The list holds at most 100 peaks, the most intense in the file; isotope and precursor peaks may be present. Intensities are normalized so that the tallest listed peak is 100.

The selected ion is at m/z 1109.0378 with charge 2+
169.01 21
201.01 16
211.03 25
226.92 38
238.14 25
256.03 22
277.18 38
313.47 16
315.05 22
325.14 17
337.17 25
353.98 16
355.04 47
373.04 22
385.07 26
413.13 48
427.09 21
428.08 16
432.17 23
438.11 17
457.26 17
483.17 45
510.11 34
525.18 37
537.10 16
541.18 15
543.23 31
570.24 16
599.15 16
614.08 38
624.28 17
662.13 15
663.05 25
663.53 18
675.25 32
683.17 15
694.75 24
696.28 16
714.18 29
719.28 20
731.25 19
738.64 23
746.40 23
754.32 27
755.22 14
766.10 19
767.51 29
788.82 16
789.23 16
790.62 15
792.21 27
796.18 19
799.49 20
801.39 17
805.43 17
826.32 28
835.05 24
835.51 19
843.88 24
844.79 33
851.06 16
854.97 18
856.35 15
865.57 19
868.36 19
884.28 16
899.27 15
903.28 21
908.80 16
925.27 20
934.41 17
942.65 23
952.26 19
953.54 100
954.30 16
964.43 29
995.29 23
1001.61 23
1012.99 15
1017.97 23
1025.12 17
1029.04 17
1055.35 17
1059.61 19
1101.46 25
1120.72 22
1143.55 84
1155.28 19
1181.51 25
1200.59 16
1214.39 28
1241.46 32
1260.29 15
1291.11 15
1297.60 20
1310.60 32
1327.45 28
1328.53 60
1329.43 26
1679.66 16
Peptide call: EFPASVQMPEGENLQQVWK - 90%
Molecular formula: C99H149N25O31S
Monoisotopic mass: 2216.0572 Da
Bonds covered: 4 of 18
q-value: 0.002
Protein: Phosphoglycerate mutase (Tery_2181, Q113B2)
Position in protein: 346-364
Organism: Trichodesmium erythraeum
Precursor neutral mass: 2216.061 Da
Annotated peaks: {"432.17": "y3", "801.39": "y6", "1101.46": "y9", "277.18": "b2", "427.09": "b4-H2O"}

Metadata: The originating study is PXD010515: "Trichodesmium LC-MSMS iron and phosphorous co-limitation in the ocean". The sample derives from Trichodesmium erythraeum IMS101. Sample conditions: strain: IMS101. For digestion, trypsin was used. Acquisition instrument: Orbitrap Fusion. Fragment masses are of low resolution, good to about 0.5 m/z.